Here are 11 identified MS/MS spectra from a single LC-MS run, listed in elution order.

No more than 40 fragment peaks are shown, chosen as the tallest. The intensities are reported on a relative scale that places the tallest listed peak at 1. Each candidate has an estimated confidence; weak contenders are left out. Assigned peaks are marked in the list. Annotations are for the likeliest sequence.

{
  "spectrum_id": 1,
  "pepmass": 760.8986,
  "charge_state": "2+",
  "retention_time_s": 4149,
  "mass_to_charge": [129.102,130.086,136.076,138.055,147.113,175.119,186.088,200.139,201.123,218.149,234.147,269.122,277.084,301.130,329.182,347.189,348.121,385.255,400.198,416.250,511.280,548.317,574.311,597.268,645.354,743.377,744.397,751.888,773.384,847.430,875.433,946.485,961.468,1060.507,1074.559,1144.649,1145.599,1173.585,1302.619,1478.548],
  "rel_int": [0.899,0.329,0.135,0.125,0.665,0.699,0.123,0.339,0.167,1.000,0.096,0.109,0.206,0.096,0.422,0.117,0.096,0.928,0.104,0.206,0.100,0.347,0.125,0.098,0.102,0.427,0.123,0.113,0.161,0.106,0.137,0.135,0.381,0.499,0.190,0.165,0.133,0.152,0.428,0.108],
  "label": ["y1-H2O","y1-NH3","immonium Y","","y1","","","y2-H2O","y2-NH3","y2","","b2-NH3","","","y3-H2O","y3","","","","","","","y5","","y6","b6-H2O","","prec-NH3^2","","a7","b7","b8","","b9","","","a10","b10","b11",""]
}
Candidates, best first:
* ERVNYVNANIEAK selected as M+1 | very high, 99%
Elemental formula: C65H106N20O22
Share of listed intensity explained: 60%
Backbone bonds with an ion: 6 of 12
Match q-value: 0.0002
Order taken from the database: E1-N7

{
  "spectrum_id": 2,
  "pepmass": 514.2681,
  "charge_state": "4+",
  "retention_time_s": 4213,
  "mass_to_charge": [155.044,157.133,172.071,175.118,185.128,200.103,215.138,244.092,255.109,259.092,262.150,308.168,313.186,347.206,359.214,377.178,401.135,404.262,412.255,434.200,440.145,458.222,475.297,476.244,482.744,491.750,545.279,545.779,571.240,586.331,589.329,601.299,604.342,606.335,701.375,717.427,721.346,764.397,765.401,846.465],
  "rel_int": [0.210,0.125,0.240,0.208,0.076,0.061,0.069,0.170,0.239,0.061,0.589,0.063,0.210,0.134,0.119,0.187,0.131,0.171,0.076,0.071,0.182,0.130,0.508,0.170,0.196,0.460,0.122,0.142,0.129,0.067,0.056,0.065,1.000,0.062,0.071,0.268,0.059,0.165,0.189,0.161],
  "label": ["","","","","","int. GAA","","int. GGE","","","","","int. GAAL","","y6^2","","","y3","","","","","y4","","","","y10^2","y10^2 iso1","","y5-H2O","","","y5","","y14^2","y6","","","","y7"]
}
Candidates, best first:
* ANTAGVHGAALGGEEIEATRK selected as M+2 | high, 85%
* AN[Deamidated]TAGVHGAALGGEEIEATRK selected as M+1 | very low, 5%
Elemental formula: C85H142N28O31
Share of listed intensity explained: 41%
Backbone bonds with an ion: 7 of 20
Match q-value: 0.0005
Order taken from the database: A1-H7, G8-L11, G12-E14, T19-K21

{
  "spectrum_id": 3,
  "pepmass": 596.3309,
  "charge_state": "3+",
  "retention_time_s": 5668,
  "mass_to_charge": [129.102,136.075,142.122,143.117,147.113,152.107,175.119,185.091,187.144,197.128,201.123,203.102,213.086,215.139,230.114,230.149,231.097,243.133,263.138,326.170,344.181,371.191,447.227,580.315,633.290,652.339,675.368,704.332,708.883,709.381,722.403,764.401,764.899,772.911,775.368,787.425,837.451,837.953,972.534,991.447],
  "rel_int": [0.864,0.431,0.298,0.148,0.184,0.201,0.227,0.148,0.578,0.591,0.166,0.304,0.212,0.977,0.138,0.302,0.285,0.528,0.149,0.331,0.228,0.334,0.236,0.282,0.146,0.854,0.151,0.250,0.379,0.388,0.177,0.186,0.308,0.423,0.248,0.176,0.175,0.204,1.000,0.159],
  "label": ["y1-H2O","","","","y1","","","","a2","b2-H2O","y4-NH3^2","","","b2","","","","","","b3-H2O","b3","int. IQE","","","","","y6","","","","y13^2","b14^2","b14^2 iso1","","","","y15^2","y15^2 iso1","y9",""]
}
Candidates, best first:
* LTELETKPSIQETGIK | high, 90%
Elemental formula: C78H135N19O28
Mass error: -0.9 ppm
Share of listed intensity explained: 48%
Backbone bonds with an ion: 7 of 15
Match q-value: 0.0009
Cleavage: one end was not made by the enzyme
Order taken from the database: L4-K7, P8-I10, Q11-G14

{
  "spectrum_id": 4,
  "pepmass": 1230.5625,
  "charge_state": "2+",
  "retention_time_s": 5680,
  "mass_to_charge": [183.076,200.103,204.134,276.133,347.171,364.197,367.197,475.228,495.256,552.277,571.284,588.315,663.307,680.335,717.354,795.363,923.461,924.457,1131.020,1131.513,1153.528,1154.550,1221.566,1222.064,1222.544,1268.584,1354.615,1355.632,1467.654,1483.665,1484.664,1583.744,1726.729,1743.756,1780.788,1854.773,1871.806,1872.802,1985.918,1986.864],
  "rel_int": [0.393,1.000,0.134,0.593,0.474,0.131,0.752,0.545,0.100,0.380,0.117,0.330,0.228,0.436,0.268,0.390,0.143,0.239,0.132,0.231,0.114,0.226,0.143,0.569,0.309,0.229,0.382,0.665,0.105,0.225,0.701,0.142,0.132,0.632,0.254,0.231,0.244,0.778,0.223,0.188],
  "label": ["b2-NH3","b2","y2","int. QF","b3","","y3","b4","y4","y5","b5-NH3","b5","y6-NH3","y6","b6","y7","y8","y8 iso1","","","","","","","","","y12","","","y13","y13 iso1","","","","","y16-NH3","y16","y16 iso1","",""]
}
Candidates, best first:
* AQFQIEC[Carbamidomethyl]VESNTEKDQGQYGK selected as M+1 | high, 85%
* AQFQIEC[Carbamidomethyl]VESN[Deamidated]TEKDQGQYGK | very low, 10%
Elemental formula: C103H159N29O39S
Share of listed intensity explained: 67%
Backbone bonds with an ion: 14 of 20
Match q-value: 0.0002
Order taken from the database: A1-Q2, C7-V8, S10-E13, G20-K21

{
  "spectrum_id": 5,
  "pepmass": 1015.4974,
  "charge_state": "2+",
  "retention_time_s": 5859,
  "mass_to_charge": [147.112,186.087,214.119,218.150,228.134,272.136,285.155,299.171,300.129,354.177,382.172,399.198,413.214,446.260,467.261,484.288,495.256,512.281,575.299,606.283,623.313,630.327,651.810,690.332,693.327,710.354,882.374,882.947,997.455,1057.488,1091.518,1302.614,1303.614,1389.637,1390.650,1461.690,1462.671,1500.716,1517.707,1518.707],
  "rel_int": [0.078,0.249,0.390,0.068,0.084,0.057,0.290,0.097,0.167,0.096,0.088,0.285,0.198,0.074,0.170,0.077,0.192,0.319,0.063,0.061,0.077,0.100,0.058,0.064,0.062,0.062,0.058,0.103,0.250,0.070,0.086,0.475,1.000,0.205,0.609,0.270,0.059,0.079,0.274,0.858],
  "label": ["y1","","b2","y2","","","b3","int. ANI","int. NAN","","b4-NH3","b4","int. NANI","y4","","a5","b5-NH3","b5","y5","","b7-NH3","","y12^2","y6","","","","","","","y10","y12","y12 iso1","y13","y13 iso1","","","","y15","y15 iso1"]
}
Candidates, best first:
* VNANIGASPNSSNIDEEVAK selected as M+1 | very high, 99%
Elemental formula: C83H137N25O34
Share of listed intensity explained: 77%
Backbone bonds with an ion: 12 of 19
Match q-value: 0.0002
Order taken from the database: V1-N2, G6-A7, P9-N10, S11-I14, E17-V18

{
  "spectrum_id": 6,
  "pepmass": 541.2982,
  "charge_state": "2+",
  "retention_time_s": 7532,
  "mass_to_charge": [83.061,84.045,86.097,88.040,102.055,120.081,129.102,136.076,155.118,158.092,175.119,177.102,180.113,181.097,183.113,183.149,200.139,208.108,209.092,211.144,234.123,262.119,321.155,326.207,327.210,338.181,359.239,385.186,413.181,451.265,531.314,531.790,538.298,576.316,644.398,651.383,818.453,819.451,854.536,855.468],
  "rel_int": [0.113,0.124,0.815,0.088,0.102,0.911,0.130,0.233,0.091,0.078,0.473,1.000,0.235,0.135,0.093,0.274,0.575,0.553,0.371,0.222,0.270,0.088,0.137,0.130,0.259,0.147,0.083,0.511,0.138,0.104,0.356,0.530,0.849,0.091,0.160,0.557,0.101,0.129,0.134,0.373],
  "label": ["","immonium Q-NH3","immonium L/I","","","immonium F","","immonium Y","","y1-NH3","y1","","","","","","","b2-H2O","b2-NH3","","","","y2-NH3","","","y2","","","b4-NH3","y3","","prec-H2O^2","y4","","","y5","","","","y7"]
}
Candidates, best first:
* QPGFISLYR selected as M+1 | very high, 99%
Elemental formula: C51H77N13O13
Share of listed intensity explained: 54%
Backbone bonds with an ion: 6 of 8
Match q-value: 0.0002
Order taken from the database: Q1-P2, G3-F4

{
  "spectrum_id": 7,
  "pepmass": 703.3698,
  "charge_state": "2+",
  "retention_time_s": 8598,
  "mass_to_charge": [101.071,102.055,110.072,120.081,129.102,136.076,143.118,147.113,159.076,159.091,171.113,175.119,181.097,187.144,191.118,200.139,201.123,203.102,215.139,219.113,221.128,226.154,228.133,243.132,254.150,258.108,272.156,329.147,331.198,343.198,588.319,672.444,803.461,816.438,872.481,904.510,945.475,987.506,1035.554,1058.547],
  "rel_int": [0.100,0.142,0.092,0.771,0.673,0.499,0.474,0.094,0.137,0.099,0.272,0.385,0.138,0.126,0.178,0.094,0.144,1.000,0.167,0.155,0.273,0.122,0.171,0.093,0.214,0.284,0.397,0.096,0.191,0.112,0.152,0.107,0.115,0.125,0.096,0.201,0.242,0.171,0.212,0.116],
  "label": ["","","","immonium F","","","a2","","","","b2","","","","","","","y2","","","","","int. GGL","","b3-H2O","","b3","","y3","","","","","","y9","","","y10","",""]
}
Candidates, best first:
* GLTFDSGGLNLKPS | high, 90%
Elemental formula: C62H100N16O21
Mass error: +0.1 ppm
Share of listed intensity explained: 41%
Backbone bonds with an ion: 6 of 13
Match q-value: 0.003
Cleavage: one end was not made by the enzyme
Order taken from the database: G1-L2, S6-L11, P13-S14

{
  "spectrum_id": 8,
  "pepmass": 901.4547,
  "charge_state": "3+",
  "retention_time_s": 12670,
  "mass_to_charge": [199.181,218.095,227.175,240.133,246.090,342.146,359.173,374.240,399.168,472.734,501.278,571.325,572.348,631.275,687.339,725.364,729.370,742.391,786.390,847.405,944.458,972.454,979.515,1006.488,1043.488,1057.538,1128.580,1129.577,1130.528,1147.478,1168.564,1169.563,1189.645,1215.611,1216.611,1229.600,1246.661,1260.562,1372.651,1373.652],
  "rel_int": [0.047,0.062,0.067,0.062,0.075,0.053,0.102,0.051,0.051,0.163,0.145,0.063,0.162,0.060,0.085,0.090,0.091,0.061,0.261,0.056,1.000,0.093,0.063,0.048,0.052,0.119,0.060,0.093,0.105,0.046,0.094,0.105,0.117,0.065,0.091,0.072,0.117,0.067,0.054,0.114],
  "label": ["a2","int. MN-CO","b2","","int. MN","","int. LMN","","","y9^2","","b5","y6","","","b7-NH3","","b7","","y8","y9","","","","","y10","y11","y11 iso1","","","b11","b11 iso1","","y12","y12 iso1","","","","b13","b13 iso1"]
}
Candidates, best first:
* ILMNVGNPEEAFGLSAIPC[Carbamidomethyl]DGVGLAR selected as M+2 | high, 90%
Elemental formula: C117H190N32O37S2
Share of listed intensity explained: 63%
Backbone bonds with an ion: 11 of 25
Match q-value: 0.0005
Order taken from the database: M3-V5, G6-N7, P8-A11, F12-G13, C19-D20, G21-R26

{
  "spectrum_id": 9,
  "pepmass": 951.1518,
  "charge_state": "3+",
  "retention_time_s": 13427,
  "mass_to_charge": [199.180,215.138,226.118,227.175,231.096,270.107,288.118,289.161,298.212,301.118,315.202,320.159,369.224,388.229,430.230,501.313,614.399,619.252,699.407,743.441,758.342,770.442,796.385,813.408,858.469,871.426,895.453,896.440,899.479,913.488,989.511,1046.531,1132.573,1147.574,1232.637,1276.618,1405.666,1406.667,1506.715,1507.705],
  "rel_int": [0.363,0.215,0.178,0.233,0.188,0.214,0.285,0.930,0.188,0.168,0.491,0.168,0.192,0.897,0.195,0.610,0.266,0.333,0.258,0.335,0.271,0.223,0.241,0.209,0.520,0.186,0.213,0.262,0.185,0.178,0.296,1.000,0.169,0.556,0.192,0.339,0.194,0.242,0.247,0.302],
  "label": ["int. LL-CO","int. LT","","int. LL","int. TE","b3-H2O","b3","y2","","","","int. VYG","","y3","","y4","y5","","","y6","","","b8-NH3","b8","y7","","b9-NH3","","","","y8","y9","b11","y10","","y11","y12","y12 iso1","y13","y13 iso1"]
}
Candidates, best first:
* ATDLNQGIVYGVLTEETGMDELLVNR selected as M+1 | very high, 99%
Elemental formula: C122H200N32O44S
Share of listed intensity explained: 73%
Backbone bonds with an ion: 15 of 25
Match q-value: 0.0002
Order taken from the database: A1-D3, L4-I8, V9-G11, V12-L13, N25-R26

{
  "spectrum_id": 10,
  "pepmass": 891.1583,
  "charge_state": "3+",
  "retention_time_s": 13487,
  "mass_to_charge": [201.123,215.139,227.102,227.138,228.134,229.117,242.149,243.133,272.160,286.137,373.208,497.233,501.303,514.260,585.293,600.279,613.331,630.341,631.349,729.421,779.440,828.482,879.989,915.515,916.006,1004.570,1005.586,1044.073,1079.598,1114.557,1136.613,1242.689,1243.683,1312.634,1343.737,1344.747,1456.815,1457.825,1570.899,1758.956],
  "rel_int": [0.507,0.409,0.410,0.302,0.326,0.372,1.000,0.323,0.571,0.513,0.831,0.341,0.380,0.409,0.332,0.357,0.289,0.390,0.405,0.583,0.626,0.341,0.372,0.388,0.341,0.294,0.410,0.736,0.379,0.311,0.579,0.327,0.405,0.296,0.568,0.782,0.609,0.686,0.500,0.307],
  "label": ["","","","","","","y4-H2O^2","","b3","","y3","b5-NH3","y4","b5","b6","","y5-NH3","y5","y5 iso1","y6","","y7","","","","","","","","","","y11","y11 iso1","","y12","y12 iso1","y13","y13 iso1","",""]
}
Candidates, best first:
* SAIQNAGSIAGMILTTEALVVEKPEK selected as M+1 | high, 90%
Elemental formula: C116H200N30O39S
Share of listed intensity explained: 51%
Backbone bonds with an ion: 11 of 25
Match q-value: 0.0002
Order taken from the database: S1-I3, Q4-N5, G7-I13, T16-L19, P24-K26

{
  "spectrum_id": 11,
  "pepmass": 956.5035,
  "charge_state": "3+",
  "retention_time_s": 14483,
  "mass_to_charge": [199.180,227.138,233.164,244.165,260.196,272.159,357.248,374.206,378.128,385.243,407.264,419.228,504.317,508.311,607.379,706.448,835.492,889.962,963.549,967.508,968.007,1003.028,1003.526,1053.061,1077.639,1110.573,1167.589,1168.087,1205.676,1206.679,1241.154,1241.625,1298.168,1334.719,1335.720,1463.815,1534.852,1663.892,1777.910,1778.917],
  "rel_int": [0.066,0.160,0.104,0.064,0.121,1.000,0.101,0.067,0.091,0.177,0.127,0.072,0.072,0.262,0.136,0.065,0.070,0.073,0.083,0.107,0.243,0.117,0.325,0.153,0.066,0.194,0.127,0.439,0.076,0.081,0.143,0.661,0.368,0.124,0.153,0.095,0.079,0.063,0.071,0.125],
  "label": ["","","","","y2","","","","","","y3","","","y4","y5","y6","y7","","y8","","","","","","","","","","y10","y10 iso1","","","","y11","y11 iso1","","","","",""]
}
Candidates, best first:
* TGVVFDDVAGIEEAKEELQEVVTFLK selected as M+2 | high, 90%
Elemental formula: C129H205N29O44
Share of listed intensity explained: 19%
Backbone bonds with an ion: 9 of 25
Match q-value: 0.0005
Order taken from the database: T1-K15, E17-L18, L25-K26

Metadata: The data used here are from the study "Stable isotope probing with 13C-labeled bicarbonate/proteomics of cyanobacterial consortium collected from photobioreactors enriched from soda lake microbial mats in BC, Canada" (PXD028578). Stable isotope probing with 13C-bicarbonate combined with metaproteomics was used to follow carbon transfer from the cyanobacterium Candidatus Phormidium alkaliphilum to heterotrophic members of an alkaliphilic soda-lake consortium. Cultures from a stirred photobioreactor received 2% 13C bicarbonate under a 16:8 h light:dark cycle. Samples were taken initially and at the end of each day and night over two days. Enzyme: trypsin. The instrument in this experiment was Q Exactive; ions were fragmented by HCD.